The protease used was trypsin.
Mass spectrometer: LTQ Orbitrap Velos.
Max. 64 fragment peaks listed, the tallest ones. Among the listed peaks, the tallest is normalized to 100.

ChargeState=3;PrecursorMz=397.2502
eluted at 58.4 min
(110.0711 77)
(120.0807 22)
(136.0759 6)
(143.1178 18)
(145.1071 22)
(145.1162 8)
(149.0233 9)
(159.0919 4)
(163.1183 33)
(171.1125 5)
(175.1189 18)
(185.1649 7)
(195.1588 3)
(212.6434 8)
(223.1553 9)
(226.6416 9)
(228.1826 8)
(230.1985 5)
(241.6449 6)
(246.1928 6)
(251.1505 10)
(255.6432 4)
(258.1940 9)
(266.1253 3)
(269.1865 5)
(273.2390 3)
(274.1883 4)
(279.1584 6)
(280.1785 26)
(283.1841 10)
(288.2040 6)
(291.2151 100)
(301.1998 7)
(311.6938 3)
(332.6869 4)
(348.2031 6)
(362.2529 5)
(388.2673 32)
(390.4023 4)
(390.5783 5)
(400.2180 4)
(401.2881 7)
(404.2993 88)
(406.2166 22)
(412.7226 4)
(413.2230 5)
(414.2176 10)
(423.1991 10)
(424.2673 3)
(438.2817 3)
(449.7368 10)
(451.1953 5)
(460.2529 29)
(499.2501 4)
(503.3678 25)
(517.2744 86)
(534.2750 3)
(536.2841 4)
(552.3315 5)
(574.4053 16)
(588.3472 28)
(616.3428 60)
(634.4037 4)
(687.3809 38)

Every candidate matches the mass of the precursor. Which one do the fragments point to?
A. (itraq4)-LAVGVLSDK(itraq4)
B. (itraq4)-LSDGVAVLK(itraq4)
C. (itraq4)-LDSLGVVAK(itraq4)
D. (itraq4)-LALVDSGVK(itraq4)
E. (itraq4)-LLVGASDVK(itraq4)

Result: B, (itraq4)-LSDGVAVLK(itraq4).

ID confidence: 0.99
Matched peaks:
- y1, 291.2151
- y2, 404.2993
- b4, 517.2744
- b5, 616.3428
- b6, 687.3809
- b3, 460.2529
- a5, 588.3472
- y3, 503.3678
- int VA-28, 143.1178
- y4, 574.4053
- b1, 258.1940
- int VA, 171.1125
- a1, 230.1985
- y1-17, 274.1883